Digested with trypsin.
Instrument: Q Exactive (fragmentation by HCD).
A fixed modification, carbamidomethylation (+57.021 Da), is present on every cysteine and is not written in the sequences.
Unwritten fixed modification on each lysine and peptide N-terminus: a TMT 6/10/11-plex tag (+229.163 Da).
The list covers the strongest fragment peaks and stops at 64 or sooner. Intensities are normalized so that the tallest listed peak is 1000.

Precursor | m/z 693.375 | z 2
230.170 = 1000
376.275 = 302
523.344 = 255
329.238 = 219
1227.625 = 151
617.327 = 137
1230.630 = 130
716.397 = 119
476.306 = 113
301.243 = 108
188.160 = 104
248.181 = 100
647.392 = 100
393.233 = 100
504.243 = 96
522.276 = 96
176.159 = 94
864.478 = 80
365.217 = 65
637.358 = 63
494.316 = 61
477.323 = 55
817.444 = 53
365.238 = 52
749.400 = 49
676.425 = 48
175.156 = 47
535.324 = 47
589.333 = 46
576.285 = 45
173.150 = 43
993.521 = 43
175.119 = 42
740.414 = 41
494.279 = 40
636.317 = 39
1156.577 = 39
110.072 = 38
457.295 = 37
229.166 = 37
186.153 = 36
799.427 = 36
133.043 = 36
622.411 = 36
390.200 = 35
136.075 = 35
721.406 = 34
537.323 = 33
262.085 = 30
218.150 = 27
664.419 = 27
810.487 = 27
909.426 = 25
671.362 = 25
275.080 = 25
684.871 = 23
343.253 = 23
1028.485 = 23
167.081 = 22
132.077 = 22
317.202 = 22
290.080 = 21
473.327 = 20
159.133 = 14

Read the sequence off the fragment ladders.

Precursor: m/z 693.375; charge: 2+; neutral mass: 1384.735 Da.

With water plus a proton (19.018) as the starting point, the y ladder from the C-terminus reads:
y1 376.275: +357.257 = K(+229.16)
y2 477.323: +101.048 = T
y3 637.358: +160.035 = C(+57.02)
y? 864.478: +227.120 = a gap that could be A + R, or L/I + N, or Q + V
y? 993.521: +129.043 = E
Mass difference, last y ion to MH+: 392.22 = Y with the terminal +229.16

b series, read from the N-terminus, starting from a proton (1.007):
b1 393.233: +392.226 = Y with the terminal +229.16
b2 522.276: +129.043 = E
b? 636.317: +114.041 = possibly N, or G + G
b? 749.400: +113.083 = L/I
b? 909.426: +160.026 = C(+57.02)
Final b -> MH+ less water: 458.31 = a gap that could be K(+229.16) + T

That gives YE[114.041]LCTK; these steps do not settle the rest. L is written for L/I.

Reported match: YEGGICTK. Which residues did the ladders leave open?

114.041: GG, 114.043 by calculation
The whole peptide comes to 1384.743 Da, against 1384.735 measured.

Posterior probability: 99%
Assignments: 133.043 [imm(C(cam))]; 136.075 [imm(Y)]; 230.170 [cleaved tag]; 365.238 [a(1)]; 376.275 [y(1)]; 393.233 [b(1)]; 477.323 [y(2)]; 494.279 [a(2)]; 522.276 [b(2)]; 636.317 [b(4)]; 637.358 [y(3)]; 684.871 [prec-NH3++]; 721.406 [a(5)]; 749.400 [b(5)]; 864.478 [y(6)]; 909.426 [b(6)]; 993.521 [y(7)]